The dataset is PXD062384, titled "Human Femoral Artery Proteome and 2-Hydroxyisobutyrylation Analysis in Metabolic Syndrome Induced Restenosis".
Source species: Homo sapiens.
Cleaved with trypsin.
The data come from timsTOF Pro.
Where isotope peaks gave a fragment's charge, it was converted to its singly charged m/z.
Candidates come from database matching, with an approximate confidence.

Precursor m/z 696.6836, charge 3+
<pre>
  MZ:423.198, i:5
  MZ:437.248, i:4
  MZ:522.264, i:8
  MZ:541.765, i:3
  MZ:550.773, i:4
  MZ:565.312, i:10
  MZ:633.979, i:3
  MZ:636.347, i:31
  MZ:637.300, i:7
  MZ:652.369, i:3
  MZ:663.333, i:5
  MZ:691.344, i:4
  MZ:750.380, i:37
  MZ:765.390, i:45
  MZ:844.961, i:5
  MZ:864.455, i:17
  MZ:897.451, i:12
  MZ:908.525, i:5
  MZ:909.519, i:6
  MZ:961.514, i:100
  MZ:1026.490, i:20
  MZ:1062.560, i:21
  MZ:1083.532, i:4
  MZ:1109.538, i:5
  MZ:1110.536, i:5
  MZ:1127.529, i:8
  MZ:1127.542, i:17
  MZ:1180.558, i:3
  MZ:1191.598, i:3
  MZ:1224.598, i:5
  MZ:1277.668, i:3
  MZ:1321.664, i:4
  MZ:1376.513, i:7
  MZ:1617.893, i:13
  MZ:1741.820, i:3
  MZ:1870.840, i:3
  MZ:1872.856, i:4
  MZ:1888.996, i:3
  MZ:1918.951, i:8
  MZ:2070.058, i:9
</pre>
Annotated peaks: 437.248 -> y3 | 565.312 -> y4 | 636.347 -> y5 | 765.390 -> y6 | 864.455 -> y7 | 961.514 -> y8 | 1062.560 -> y9 | 1191.598 -> y10 | 423.198 -> b4 | 522.264 -> b5 | 637.300 -> b6 | 750.380 -> b7 | 897.451 -> b8 | 1026.490 -> b9 | 1127.542 -> b10 | 1224.598 -> b11 | 1321.664 -> y11-NH3 | 1109.538 -> b10-H2O | 1110.536 -> b10-H2O 13C
What it could be:
#1 N(deam)AVHVN(deam)LFETPVEAQYVR | 0.95
Elemental formula: C94H142N24O30
Error: -1.6 ppm
Share of listed intensity explained: 77%
Bonds covered: 12 of 17
Protein: Lactadherin (MFGE8, Q08431)
Position in protein: 189-206